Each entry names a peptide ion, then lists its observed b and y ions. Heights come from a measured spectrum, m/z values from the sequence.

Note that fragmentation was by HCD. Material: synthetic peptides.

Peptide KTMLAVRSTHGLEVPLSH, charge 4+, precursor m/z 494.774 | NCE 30
156.077 72 y1
227.126 31 y4++
243.109 40 y2
276.661 2 y5++
356.193 8 y3
375.878 11 b10+++
394.885 22 b11+++
432.580 11 b12+++
453.246 100 y4
475.594 64 b13+++
494.764 95 y9++
508.617 19 b14+++
539.302 3 y15+++
540.968 6 b15+++
552.314 20 y5
563.313 11 b10++
582.982 18 y16+++
591.824 27 b11++
616.665 46 y17+++
648.366 10 b12++
681.357 17 y6
712.888 50 b13++
751.907 7 y14++
762.422 22 b14++
794.441 4 y7
808.449 12 y15++
851.462 4 y8
867.490 3 b16++

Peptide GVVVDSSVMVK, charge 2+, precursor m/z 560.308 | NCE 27
147.113 10 y1
157.097 29 b2
246.181 5 y2
256.166 58 b3
355.234 6 b4
377.222 9 y3
482.263 14 y9++
563.322 6 y5
650.354 25 y6
765.381 96 y7
864.450 100 y8
963.518 45 y9

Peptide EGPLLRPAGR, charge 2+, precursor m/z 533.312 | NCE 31
175.119 13 y1
187.071 1 b2
284.124 2 b3
335.211 1 y6++
400.230 24 y4
440.280 6 y8++
468.791 100 y9++
666.393 4 b6
891.505 7 b9

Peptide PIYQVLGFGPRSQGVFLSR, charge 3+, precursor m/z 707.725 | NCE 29
175.119 12 y1
211.144 54 b2
262.151 3 y2
374.207 12 b3
502.266 13 b4
573.823 3 y10++
601.334 12 b5
602.333 14 y11++
675.867 10 y12++
704.378 46 y13++
714.419 6 b6
760.920 53 y14++
810.454 41 y15++
874.484 36 y16++
956.015 100 y17++
1012.557 15 y18++

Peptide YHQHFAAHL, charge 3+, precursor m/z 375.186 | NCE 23
132.102 29 y1
269.161 30 y2
279.655 19 y5++
283.627 28 b4++
301.130 39 b2
340.198 17 y3
348.185 7 y6++
357.161 10 b5++
392.680 14 b6++
411.235 44 y4
412.214 17 y7++
428.198 18 b7++
429.188 14 b3
480.744 100 y8++
496.728 19 b8++
558.303 40 y5
566.247 26 b4
695.362 13 y6
713.315 2 b5
784.353 5 b6
823.421 2 y7
855.390 27 b7

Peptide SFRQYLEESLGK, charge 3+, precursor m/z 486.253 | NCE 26
147.113 3 y1
204.134 23 y2
235.108 2 b2
260.137 3 b4++
267.150 1 y5++
317.218 8 y3
341.669 12 b5++
388.213 3 y7++
391.209 4 b3
398.211 6 b6++
404.250 22 y4
462.732 3 b7++
519.267 15 b4
533.293 39 y5
611.825 23 y10++
627.312 1 b10++
662.336 100 y6
682.331 67 b5
685.359 6 y11++
775.420 20 y7
795.415 20 b6
924.457 7 b7
938.483 1 y8

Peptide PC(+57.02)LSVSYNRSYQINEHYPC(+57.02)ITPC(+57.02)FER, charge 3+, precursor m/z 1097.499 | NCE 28
175.119 9 y1
258.091 12 b2
371.175 5 b3
458.207 3 b4
590.268 5 y9++
671.800 6 y10++
708.313 11 y5
784.880 4 b13++
804.850 3 y12++
809.361 9 y6
841.901 3 b14++
906.423 10 b15++
918.414 5 y14++
974.952 61 b16++
1056.484 68 b17++
1082.476 6 y8
1179.529 100 y9
1185.541 4 y18++
1342.592 18 y10
1367.610 6 y21++
1417.145 4 y22++

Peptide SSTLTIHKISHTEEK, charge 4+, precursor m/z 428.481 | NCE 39
147.113 100 y1
175.071 17 b2
203.103 26 y3++
276.155 14 y2
405.198 9 y3
486.261 9 y8++
491.290 4 b9++
506.246 15 y4
554.791 26 y9++
603.335 7 b6
603.336 7 b11++
611.333 4 y10++
643.305 12 y5
661.857 4 y11++
730.337 19 y6
843.421 28 y7
971.516 26 y8
981.573 10 b9
1108.575 9 y9

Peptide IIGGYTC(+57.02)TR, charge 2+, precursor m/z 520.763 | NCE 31
175.119 2 y1
227.175 9 b2
276.167 1 y2
284.197 1 b3
341.218 1 b4
350.658 1 y5++
379.169 1 y6++
407.679 1 y7++
436.197 1 y3
464.221 1 y8++
537.245 5 y4
700.308 3 y5
757.330 6 y6
814.351 100 y7
927.435 10 y8

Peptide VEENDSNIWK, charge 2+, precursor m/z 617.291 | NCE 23
147.113 20 y1
229.118 100 b2
333.192 31 y2
358.161 12 b3
438.714 2 y7++
446.276 4 y3
472.204 3 b4
503.235 9 y8++
560.319 5 y4
567.757 16 y9++
587.231 5 b5
647.351 14 y5
762.378 14 y6
876.421 30 y7
901.390 6 b8
1005.464 80 y8
1134.506 14 y9

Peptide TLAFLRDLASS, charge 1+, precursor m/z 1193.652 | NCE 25
546.329 11 b5
648.331 10 y6
702.430 53 b6
817.457 100 b7
930.541 18 b8
979.521 17 y9
1001.578 13 b9
1088.610 93 b10

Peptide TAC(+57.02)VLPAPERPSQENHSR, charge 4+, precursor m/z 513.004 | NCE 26
173.092 19 b2
175.119 1 y1
257.130 1 y4++
262.151 1 y2
333.123 9 b3
399.210 1 y3
432.191 5 b4
446.217 11 y11+++
469.896 3 y12+++
502.247 84 y13+++
539.941 37 y14+++
545.275 4 b5
555.774 1 y9++
572.964 1 y15+++
620.295 3 y10++
626.308 10 y16+++
642.328 1 b6
668.821 51 y11++
704.340 12 y12++
713.365 1 b7
752.866 100 y13++
809.408 23 y14++
810.418 6 b8
858.942 2 y15++

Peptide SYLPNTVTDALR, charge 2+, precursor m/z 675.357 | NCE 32
175.119 5 y1
251.103 70 b2
288.203 1 y2
359.240 14 y3
364.187 5 b3
445.241 1 y8++
461.239 1 b4
474.267 5 y4
493.767 51 y9++
550.309 10 y10++
575.315 27 y5
674.383 15 y6
775.431 21 y7
889.474 20 y8
986.527 100 y9
1099.611 6 y10

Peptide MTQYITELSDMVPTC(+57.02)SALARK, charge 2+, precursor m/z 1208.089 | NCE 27
361.154 8 b3
524.217 20 b4
637.301 15 b5
645.404 8 y6
867.392 10 b7
980.476 13 b8
1003.535 100 y9
1092.045 9 y19++
1102.604 21 y10
1233.644 12 y11
1313.575 13 b11
1348.671 20 y12
1548.787 21 y14
1677.830 13 y15
1778.878 37 y16